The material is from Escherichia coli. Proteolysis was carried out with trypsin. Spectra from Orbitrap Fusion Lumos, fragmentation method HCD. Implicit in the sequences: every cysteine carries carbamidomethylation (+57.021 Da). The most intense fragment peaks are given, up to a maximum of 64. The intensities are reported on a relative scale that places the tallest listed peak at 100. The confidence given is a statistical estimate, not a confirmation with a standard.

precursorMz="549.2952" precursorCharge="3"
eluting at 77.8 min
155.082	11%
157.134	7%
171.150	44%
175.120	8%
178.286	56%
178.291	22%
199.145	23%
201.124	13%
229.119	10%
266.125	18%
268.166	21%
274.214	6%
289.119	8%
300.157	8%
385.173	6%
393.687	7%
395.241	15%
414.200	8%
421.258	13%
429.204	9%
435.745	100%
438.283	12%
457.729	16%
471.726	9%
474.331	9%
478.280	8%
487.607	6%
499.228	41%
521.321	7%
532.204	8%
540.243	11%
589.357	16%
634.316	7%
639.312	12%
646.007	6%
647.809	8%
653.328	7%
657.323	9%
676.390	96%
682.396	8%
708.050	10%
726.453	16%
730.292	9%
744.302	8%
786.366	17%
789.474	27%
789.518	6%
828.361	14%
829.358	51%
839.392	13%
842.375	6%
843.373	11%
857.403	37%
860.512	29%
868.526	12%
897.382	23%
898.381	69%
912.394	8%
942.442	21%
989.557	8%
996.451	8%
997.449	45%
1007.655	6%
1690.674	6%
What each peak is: none made
Peptide matches: unidentified
Observed mass: 1644.864 Da